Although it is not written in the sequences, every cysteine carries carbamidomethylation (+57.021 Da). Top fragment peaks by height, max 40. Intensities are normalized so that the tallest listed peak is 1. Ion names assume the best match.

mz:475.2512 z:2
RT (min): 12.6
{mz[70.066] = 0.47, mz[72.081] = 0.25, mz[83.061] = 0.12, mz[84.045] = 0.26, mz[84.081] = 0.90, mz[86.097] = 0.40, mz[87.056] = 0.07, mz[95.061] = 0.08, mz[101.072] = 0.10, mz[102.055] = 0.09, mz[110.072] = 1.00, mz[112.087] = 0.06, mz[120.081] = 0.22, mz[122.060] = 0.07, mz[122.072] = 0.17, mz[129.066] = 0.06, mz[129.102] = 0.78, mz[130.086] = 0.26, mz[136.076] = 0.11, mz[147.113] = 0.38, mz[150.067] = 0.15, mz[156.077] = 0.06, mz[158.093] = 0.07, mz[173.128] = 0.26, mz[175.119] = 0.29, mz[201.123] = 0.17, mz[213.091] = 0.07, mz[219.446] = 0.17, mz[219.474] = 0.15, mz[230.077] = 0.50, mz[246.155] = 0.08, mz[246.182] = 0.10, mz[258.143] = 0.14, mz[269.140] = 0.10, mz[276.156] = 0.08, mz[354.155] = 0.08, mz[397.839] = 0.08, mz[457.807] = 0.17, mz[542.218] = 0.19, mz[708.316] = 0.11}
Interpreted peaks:
175.12 y1 +R
246.16 y2 +A
708.32 y6
158.09 y1-NH3
84.05 immonium E-H2O
84.08 immonium K-NH3
86.10 immonium L/I
102.06 immonium E
112.09 immonium R-NH3
Ranked matches: {"KLMMAEAR": 0.90}
Modifications: none; Mass error: -0.7 ppm; Matched intensity: 25%; Bonds covered: 3 of 7; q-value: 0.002; Protein match: Transcription elongation factor SPT6 (SPT6, P23615); Species: Saccharomyces cerevisiae

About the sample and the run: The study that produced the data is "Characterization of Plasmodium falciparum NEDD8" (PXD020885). The specimen is from Saccharomyces cerevisiae. The protease here was trypsin. How were the spectra acquired? On Q Exactive HF, using HCD.